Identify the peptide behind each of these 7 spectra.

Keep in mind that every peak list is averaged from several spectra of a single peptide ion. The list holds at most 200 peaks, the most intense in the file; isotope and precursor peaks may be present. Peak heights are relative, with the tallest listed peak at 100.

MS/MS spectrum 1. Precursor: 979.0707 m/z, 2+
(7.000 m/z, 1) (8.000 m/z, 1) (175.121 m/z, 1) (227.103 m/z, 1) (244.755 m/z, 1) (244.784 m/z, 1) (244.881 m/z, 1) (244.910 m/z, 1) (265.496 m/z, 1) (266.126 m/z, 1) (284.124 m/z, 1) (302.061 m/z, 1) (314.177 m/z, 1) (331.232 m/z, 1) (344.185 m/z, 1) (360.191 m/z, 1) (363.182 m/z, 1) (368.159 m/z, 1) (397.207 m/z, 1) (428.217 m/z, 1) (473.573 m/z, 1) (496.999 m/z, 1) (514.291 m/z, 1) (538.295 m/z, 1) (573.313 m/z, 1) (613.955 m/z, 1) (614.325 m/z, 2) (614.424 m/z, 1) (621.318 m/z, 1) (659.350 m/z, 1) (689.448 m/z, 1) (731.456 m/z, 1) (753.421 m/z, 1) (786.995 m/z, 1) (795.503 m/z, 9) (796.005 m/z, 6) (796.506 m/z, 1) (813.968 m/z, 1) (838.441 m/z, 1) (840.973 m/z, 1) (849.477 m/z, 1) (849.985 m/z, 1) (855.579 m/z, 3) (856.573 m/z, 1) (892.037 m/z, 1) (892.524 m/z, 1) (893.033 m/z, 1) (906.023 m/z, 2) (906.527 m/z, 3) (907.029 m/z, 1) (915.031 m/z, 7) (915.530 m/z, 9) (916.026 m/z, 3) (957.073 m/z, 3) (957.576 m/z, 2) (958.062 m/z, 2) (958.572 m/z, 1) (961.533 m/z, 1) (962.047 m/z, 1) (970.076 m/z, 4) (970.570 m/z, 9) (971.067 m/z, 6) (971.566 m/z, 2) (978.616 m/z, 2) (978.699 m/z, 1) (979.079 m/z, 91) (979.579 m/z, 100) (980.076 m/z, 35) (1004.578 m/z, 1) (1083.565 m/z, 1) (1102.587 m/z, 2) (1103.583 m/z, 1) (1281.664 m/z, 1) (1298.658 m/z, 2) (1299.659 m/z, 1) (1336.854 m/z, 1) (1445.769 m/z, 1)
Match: THEPRPLRDGLAVLAALK, probability 90%
Modifications: none
Chemical formula: C87H149N27O24
Residues the ladder does not order: T1-E3, P4-R5, P6-R8, G10-A12, V13-A15
Annotation: 979.579 -> p++ M+1, 979.079 -> p++, 980.076 -> p++ M+2, 970.570 -> y10, 795.503 -> y15++, 796.005 -> y15++ M+1, 970.076 -> p-H2O++, 906.527 -> b17++ M+1, 855.579 -> y9, 971.566 -> y10 M+1, 906.023 -> b17++, 1102.587 -> b9, 849.477 -> b16++, 796.506 -> y15++ M+2, 907.029 -> b17++ M+2, 849.985 -> b16++ M+1, 1103.583 -> b9 M+1, 1336.854 -> y13, 856.573 -> y9 M+1, 786.995 -> y15-NH3++, 368.159 -> b3, 840.973 -> b16-NH3++, 813.968 -> b15++, 621.318 -> b5, 614.424 -> y6, 331.232 -> y3, 227.103 -> internal EP

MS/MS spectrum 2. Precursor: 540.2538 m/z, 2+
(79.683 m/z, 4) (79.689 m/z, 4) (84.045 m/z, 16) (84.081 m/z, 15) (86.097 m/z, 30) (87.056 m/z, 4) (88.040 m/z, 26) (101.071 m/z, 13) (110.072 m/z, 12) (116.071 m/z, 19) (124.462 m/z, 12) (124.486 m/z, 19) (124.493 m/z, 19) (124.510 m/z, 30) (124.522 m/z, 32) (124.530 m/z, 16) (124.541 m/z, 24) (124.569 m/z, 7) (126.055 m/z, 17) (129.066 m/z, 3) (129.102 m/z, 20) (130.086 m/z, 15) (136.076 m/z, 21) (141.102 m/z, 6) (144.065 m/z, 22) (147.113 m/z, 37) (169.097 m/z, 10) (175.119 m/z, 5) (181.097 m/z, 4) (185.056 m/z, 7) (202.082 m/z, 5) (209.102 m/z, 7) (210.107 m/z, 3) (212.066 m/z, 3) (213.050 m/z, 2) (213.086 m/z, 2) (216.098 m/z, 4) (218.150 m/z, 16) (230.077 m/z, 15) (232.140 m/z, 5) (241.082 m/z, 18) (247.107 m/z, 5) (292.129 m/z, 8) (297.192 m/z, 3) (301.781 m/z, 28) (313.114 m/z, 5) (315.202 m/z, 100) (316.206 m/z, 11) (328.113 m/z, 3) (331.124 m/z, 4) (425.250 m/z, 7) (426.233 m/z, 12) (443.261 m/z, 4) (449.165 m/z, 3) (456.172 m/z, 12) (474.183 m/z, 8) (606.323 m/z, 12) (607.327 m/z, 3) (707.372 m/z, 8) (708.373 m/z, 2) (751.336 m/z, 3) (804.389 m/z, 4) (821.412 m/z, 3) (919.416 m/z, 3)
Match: [Acetyl]-TDNTYQPAK, probability 99%
Modifications: acetylation on the N-terminus
Chemical formula: C46H70N12O18
Residues the ladder does not order: none
Annotation: 315.202 -> y3, 147.113 -> y1, 88.040 -> Imm-D, 144.065 -> b1, 136.076 -> Imm-Y, 129.102 -> y1-H2O, 116.071 -> a1, 241.082 -> b2-H2O, 218.150 -> y2, 84.045 -> Imm-Q-NH3, 84.081 -> Imm-K-NH3, 230.077 -> internal DN, 130.086 -> y1-NH3, 101.071 -> Imm-Q, 606.323 -> y5, 426.233 -> y4-NH3, 456.172 -> b4-H2O, 316.206 -> y3 M+1, 169.097 -> internal PA, 292.129 -> internal YQ, 474.183 -> b4, 707.372 -> y6, 425.250 -> y4-H2O, 141.102 -> internal PA-CO, 313.114 -> internal DNT-H2O, 202.082 -> internal DN-CO, 87.056 -> Imm-N, 216.098 -> internal NT, 331.124 -> internal DNT, 804.389 -> y7-NH3, 443.261 -> y4, 821.412 -> y7, 297.192 -> y3-H2O, 607.327 -> y5 M+1, 919.416 -> y8-NH3, 708.373 -> y6 M+1

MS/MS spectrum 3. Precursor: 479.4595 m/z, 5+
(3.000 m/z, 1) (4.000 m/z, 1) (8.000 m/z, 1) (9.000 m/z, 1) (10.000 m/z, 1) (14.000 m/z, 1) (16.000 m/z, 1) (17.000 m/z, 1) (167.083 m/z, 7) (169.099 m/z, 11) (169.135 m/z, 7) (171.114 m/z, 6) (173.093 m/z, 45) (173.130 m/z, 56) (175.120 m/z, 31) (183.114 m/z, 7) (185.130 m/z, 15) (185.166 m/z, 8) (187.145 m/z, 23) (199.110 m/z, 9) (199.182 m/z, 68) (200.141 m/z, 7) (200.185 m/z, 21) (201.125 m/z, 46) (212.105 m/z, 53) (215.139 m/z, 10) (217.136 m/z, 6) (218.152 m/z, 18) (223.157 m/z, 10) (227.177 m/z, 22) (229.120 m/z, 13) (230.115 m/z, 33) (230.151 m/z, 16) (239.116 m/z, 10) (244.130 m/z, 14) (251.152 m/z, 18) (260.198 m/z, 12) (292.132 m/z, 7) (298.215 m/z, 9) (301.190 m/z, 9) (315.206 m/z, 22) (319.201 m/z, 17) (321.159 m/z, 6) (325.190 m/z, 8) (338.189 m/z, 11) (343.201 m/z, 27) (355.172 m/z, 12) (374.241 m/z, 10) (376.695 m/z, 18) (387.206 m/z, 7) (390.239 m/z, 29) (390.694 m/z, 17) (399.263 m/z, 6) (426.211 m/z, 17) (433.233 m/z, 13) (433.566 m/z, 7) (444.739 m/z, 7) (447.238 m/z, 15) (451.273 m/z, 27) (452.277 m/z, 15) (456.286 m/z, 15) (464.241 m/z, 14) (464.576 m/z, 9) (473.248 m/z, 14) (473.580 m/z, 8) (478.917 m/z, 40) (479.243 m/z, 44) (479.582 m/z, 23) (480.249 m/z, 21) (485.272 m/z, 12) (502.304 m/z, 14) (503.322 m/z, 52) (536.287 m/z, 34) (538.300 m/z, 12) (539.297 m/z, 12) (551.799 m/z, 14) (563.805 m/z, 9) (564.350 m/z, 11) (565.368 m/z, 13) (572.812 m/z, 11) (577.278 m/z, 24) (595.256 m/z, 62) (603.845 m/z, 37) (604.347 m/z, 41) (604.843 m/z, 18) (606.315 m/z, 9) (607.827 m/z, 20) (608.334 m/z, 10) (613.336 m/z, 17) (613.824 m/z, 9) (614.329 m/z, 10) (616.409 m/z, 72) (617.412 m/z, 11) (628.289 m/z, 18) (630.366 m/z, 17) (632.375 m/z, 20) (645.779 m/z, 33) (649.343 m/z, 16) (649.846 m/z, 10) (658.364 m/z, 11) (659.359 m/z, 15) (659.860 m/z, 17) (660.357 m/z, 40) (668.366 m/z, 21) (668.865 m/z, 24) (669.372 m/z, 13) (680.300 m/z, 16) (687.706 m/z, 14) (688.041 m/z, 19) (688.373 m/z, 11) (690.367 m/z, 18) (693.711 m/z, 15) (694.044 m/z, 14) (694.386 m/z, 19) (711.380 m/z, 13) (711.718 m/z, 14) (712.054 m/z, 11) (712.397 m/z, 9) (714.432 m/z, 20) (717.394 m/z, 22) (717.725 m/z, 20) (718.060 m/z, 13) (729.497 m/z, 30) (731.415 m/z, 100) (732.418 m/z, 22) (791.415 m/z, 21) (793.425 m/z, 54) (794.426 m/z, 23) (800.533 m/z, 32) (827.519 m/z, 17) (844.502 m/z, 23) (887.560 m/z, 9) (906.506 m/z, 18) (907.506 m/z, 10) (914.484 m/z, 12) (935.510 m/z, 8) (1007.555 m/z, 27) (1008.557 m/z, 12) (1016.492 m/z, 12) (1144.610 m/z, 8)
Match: TAAAADRTGHALLHTLYQQNLK, probability 90%
Modifications: none
Chemical formula: C104H169N33O32
Residues the ladder does not order: T1-A2, A5-L13, L21-K22
Annotation: 793.425 -> y6, 173.093 -> b2, 1007.555 -> y8, 794.426 -> y6 M+1, 717.394 -> y19+++, 717.725 -> y19+++ M+1, 694.386 -> y18+++ M+2, 906.506 -> y7, 630.366 -> y5, 613.336 -> y5-NH3, 693.711 -> y18+++, 694.044 -> y18+++ M+1, 502.304 -> y4, 244.130 -> b3, 718.060 -> y19+++ M+2, 260.198 -> y2, 485.272 -> y4-NH3, 1008.557 -> y8 M+1, 572.812 -> y9++, 374.241 -> y3, 614.329 -> y5-NH3 M+1, 907.506 -> y7 M+1, 563.805 -> y9-H2O++, 1144.610 -> y9

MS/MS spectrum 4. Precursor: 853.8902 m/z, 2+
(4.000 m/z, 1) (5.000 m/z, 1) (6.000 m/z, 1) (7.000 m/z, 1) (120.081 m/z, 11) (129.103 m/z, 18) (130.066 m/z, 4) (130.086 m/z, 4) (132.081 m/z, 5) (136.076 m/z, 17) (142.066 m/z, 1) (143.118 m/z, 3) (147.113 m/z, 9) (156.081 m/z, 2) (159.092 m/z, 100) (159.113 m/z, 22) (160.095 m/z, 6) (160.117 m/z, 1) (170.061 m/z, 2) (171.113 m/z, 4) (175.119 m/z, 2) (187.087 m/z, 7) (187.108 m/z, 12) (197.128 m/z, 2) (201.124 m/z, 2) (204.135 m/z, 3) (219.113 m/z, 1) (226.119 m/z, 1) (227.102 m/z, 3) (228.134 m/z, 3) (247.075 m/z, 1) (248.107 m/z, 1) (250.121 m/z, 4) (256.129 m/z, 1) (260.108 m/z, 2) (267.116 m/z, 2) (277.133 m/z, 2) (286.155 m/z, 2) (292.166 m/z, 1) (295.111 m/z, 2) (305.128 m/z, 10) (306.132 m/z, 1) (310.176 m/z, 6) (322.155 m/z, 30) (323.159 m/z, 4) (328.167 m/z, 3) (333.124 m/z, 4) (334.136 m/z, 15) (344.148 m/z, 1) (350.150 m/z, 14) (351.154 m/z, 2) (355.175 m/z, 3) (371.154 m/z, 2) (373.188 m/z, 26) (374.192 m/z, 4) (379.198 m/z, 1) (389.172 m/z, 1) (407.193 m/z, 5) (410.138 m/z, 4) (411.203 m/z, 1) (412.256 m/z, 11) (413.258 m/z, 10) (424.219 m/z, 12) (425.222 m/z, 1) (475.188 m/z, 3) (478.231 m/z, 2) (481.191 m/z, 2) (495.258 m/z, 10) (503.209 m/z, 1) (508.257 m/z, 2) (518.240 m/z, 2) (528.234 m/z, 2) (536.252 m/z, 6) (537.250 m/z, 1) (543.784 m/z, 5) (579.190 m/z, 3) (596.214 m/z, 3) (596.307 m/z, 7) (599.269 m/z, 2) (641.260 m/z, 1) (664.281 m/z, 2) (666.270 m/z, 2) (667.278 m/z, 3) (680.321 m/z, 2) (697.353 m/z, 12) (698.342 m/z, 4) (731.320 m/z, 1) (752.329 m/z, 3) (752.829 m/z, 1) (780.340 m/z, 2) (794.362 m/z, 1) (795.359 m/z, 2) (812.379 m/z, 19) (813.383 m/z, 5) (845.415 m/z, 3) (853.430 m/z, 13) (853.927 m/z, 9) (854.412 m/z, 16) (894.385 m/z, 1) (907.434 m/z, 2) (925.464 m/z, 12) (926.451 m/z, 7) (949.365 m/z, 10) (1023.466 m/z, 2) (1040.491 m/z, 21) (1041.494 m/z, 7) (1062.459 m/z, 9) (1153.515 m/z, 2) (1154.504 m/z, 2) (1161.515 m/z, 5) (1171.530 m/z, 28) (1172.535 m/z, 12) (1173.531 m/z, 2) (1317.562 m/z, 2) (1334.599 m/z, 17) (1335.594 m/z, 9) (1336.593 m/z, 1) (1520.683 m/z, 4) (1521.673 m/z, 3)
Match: SVWYMDIDTTANYK, probability 99%
Modifications: none
Chemical formula: C77H111N17O25S
Residues the ladder does not order: S1-V2
Annotation: 159.092 -> Imm-W, 322.155 -> internal WY-CO, 1171.530 -> y10, 373.188 -> b3, 159.113 -> a2, 1040.491 -> y9, 812.379 -> y7, 129.103 -> y1-H2O, 1334.599 -> y11, 136.076 -> Imm-Y, 350.150 -> internal WY, 697.353 -> y6, 187.108 -> b2, 424.219 -> y3, 925.464 -> y8, 1172.535 -> y10 M+1, 495.258 -> y4, 1335.594 -> y11 M+1, 147.113 -> y1, 596.307 -> y5, 1041.494 -> y9 M+1, 536.252 -> b4, 310.176 -> y2, 160.095 -> Imm-W M+1, 813.383 -> y7 M+1, 407.193 -> y3-NH3, 130.086 -> y1-NH3, 323.159 -> internal WY-CO M+1, 1520.683 -> y12, 410.138 -> internal YMD, 374.192 -> b3 M+1, 596.214 -> internal WYMD, 355.175 -> b3-H2O, 475.188 -> internal MDID, 752.329 -> y12-NH3++, 1521.673 -> y12 M+1, 508.257 -> a4, 267.116 -> internal YM-CO, 1154.504 -> y10-NH3, 351.154 -> internal WY M+1, 481.191 -> internal WYM, 478.231 -> y4-NH3, 1023.466 -> y9-NH3, 295.111 -> internal YM, 286.155 -> internal VW, 518.240 -> b4-H2O, 1317.562 -> y11-NH3, 1173.531 -> y10 M+2, 1153.515 -> y10-H2O, 795.359 -> y7-NH3, 680.321 -> y6-NH3, 425.222 -> y3 M+1, 752.829 -> y12-NH3++ M+1, 537.250 -> b4 M+1, 1336.593 -> y11 M+2, 389.172 -> internal DTTA, 247.075 -> internal MD, 794.362 -> y7-H2O, 160.117 -> a2 M+1, 344.148 -> internal DID, 292.166 -> y2-H2O

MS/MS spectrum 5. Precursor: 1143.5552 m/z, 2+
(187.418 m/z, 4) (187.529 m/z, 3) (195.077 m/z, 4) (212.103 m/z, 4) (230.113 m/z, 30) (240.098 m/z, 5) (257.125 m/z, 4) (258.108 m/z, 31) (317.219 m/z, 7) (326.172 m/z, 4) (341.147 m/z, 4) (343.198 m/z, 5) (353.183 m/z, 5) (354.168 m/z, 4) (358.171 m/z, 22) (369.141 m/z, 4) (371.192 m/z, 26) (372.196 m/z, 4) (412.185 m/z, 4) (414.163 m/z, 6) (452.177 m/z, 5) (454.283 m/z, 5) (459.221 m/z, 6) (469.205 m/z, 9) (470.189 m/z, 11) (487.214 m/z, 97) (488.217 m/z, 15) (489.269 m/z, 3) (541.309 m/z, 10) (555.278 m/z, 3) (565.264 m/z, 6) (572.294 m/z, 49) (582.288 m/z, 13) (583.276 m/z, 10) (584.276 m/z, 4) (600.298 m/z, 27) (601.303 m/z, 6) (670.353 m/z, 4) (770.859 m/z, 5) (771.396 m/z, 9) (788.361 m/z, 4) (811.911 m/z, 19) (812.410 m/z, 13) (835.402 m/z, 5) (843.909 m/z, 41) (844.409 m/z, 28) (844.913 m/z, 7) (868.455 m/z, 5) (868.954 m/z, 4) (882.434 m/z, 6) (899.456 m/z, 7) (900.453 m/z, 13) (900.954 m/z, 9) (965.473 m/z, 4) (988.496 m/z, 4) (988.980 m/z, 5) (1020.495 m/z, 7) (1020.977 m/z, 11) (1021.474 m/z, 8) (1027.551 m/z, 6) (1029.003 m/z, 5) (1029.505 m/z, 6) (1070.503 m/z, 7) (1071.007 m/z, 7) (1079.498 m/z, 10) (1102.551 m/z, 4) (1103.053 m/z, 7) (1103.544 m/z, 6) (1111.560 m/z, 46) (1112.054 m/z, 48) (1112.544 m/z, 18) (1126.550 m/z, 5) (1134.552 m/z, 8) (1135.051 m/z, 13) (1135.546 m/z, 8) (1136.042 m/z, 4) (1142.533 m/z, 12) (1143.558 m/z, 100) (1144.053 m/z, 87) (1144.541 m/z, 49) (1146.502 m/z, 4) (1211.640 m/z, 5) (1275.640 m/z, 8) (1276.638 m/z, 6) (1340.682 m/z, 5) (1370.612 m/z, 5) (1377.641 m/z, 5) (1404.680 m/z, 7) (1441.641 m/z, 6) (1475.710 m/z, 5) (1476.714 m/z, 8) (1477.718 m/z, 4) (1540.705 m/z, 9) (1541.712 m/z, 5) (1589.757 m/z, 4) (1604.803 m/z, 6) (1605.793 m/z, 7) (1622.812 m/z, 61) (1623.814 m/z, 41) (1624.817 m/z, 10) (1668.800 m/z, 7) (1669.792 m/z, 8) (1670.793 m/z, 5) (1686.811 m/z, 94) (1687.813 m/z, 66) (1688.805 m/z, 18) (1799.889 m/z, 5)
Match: TQQEIPNAETM[Oxidation]KQTESHAVK, probability 99%
Modifications: oxidation on M11
Chemical formula: C94H156N28O36S
Residues the ladder does not order: T1-Q2, T10-M11, S16-H17
Annotation: 1143.558 -> p++, 487.214 -> b4, 1686.811 -> y15, 1144.053 -> p++ M+1, 1687.813 -> y15 M+1, 1622.812 -> y15-CH4SO, 1144.541 -> p++ M+2, 1112.054 -> p-CH4SO++ M+1, 1111.560 -> p-CH4SO++, 1623.814 -> y15-CH4SO M+1, 843.909 -> y15++, 258.108 -> internal QE, 230.113 -> b2, 844.409 -> y15++ M+1, 600.298 -> b5, 371.192 -> internal QEI, 358.171 -> b3, 811.911 -> y15-CH4SO++, 1688.805 -> y15 M+2, 1112.544 -> p-CH4SO++ M+2, 488.217 -> b4 M+1, 1135.051 -> p-NH3++, 582.288 -> b5-H2O, 812.410 -> y15-CH4SO++ M+1, 900.453 -> y16++, 470.189 -> b4-NH3, 1020.977 -> b18++, 541.309 -> y5, 1624.817 -> y15-CH4SO M+2, 583.276 -> b5-NH3, 900.954 -> y16++ M+1, 771.396 -> y7, 469.205 -> b4-H2O, 1669.792 -> y15-NH3, 1135.546 -> p-NH3++ M+1, 1021.474 -> b18++ M+1, 1275.640 -> y11, 1134.552 -> p-H2O++, 1070.503 -> b19++, 844.913 -> y15++ M+2, 1668.800 -> y15-H2O, 1020.495 -> y18-NH3++, 1071.007 -> b19++ M+1, 899.456 -> y8, 1404.680 -> y12, 317.219 -> y3, 459.221 -> a4, 1027.551 -> y9, 1029.505 -> y18++ M+1, 882.434 -> b8, 601.303 -> b5 M+1, 1276.638 -> y11 M+1, 1670.793 -> y15-NH3 M+1, 835.402 -> y15-NH3++, 1340.682 -> y12-CH4SO, 353.183 -> internal QEI-H2O, 240.098 -> internal QE-H2O, 868.455 -> y16-CH4SO++, 1029.003 -> y18++, 1211.640 -> y11-CH4SO, 1475.710 -> y13, 1799.889 -> y16, 868.954 -> y16-CH4SO++ M+1, 212.103 -> b2-H2O, 1136.042 -> p-NH3++ M+2, 412.185 -> internal PNAE, 257.125 -> internal QQ, 341.147 -> b3-NH3, 372.196 -> internal QEI M+1, 584.276 -> b5-NH3 M+1, 1589.757 -> y14, 670.353 -> y6

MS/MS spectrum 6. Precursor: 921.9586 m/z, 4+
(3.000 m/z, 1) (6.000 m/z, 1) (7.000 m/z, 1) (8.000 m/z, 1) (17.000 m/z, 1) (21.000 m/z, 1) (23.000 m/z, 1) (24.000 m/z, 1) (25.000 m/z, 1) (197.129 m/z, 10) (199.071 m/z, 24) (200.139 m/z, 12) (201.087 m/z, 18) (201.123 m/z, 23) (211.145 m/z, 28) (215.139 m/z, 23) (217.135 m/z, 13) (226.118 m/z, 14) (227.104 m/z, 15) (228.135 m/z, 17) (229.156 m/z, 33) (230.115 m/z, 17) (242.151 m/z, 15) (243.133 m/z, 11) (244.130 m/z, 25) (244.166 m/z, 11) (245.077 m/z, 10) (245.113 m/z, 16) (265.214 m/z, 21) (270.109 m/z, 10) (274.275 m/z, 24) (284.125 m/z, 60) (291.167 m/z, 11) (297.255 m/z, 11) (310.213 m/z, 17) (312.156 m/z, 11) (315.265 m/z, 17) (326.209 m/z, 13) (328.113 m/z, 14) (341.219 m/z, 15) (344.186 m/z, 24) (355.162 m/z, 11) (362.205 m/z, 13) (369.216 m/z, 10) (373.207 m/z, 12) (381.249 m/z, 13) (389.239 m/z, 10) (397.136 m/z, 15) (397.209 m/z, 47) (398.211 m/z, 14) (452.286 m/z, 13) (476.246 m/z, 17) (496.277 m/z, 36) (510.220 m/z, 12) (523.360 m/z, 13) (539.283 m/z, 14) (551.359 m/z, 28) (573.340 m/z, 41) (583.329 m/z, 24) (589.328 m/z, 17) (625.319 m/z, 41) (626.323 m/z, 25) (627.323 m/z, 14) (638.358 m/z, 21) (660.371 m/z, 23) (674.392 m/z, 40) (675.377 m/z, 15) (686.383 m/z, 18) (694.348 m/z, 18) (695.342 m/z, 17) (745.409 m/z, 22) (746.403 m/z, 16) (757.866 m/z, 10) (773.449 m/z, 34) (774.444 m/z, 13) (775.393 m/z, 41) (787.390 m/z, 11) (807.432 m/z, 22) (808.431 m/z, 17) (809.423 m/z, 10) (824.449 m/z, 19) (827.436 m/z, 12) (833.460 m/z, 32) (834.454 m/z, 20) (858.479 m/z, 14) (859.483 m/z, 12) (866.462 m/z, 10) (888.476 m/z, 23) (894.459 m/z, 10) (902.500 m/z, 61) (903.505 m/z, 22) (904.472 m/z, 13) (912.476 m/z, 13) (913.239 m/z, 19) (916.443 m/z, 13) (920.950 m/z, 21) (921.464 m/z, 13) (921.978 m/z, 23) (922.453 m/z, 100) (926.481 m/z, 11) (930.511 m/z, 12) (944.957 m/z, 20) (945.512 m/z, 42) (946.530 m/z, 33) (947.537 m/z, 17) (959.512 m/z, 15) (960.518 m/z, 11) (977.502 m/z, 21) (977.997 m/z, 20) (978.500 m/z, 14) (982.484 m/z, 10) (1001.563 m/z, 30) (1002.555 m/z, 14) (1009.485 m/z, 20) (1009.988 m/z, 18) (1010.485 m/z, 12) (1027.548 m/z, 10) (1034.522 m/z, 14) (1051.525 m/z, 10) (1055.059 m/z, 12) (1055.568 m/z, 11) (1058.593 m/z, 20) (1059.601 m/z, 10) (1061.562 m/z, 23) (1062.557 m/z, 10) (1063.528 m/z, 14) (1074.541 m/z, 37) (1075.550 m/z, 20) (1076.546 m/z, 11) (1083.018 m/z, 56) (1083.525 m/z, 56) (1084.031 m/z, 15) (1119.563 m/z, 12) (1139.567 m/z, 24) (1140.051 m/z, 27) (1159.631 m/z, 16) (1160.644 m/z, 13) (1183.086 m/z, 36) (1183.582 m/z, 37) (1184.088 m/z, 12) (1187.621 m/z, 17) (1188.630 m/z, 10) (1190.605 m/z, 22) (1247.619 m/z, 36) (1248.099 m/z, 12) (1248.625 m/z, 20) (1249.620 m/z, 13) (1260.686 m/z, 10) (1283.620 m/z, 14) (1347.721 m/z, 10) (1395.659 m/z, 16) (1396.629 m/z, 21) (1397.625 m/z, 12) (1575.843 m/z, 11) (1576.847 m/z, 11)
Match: TRIDSLFLDEGFGTLDSETLDTALDALDALNASGK, probability 90%
Modifications: none
Chemical formula: C159H254N40O60
Residues the ladder does not order: T1-L6, F12-A23, S33-K35
Annotation: 775.393 -> y8, 1074.541 -> y11, 1247.619 -> b11, 946.530 -> b8, 833.460 -> b7, 344.186 -> y4-H2O, 660.371 -> y7, 888.476 -> y9, 1061.562 -> b9, 1190.605 -> b10, 1248.625 -> b11 M+1, 834.454 -> b7 M+1, 1075.550 -> y11 M+1, 686.383 -> b6, 589.328 -> y6, 476.246 -> y5, 230.115 -> y5-NH3++, 1187.621 -> y12, 947.537 -> b8 M+1, 959.512 -> y10, 362.205 -> y4, 1249.620 -> b11 M+2, 1248.099 -> y25++, 960.518 -> y10 M+1, 1076.546 -> y11 M+2, 291.167 -> y3, 1062.557 -> b9 M+1, 1188.630 -> y12 M+1

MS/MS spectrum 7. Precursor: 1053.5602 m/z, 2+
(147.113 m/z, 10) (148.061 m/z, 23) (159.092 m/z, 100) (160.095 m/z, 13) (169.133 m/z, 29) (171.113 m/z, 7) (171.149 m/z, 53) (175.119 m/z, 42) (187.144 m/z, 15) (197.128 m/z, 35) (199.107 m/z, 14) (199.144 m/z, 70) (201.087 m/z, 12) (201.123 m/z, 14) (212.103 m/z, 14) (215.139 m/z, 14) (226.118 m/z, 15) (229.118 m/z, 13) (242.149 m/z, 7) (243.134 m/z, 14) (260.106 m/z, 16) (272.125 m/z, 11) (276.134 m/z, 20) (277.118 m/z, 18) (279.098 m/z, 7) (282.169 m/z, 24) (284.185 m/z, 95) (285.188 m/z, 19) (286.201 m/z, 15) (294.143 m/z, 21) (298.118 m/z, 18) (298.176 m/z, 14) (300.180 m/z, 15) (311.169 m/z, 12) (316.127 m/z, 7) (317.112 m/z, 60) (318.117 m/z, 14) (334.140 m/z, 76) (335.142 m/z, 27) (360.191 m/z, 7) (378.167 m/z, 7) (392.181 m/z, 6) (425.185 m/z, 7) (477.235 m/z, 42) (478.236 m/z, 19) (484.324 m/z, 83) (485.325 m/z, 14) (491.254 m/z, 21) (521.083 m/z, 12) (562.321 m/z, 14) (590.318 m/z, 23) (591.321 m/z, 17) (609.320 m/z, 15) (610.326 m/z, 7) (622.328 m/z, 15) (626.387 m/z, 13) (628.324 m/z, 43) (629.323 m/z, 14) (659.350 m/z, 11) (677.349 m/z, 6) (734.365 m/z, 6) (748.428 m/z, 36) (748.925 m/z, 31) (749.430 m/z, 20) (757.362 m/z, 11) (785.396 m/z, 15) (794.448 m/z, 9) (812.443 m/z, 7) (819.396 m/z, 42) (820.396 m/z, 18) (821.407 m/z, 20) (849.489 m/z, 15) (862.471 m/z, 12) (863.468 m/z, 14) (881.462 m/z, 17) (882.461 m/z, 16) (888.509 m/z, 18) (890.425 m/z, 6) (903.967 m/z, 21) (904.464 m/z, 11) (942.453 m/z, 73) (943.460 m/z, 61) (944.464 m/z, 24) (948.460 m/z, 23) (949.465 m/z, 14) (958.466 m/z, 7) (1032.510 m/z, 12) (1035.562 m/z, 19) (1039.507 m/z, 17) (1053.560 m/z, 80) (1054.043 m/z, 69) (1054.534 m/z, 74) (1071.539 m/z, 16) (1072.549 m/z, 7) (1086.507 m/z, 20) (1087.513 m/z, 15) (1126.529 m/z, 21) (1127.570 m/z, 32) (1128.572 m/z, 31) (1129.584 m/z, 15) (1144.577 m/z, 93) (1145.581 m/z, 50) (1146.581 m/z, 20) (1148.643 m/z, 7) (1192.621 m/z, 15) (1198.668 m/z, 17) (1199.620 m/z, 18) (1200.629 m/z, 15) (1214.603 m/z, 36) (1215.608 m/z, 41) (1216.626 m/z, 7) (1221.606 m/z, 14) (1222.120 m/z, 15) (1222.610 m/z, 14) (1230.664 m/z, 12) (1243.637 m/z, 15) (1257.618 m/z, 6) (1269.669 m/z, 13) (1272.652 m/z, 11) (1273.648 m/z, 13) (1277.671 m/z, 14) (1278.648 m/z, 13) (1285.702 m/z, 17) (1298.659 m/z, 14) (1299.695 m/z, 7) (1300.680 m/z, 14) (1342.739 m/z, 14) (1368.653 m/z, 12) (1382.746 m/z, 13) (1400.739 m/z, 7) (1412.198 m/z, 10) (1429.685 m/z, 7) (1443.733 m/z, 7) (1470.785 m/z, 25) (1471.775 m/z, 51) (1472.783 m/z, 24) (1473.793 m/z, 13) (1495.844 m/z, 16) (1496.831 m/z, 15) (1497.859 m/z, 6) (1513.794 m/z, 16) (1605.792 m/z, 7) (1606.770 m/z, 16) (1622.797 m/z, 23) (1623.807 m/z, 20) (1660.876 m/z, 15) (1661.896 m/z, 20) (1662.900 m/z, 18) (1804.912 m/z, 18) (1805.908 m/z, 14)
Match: TIKEYADHIWHIDPVRL, probability 90%
Modifications: none
Chemical formula: C98H148N26O26
Residues the ladder does not order: T1-I2, K3-Y5, H11-D13, P14-L17
Annotation: 159.092 -> Imm-W, 484.324 -> y4, 1053.560 -> p++, 1471.775 -> y12, 197.128 -> b2-H2O, 1472.783 -> y12 M+1, 1622.797 -> b13, 821.407 -> b7, 1623.807 -> b13 M+1, 1035.562 -> y8, 1285.702 -> y10, 1071.539 -> b9, 187.144 -> a2, 849.489 -> y7, 215.139 -> b2, 485.325 -> y4 M+1, 1382.746 -> y11-H2O, 160.095 -> Imm-W M+1, 1473.793 -> y12 M+2, 1072.549 -> b9 M+1, 958.466 -> b8, 1605.792 -> b13-NH3, 1400.739 -> y11, 1148.643 -> y9, 1257.618 -> b10

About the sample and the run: The sample under study is from Escherichia coli. Spectra were acquired by HCD fragmentation.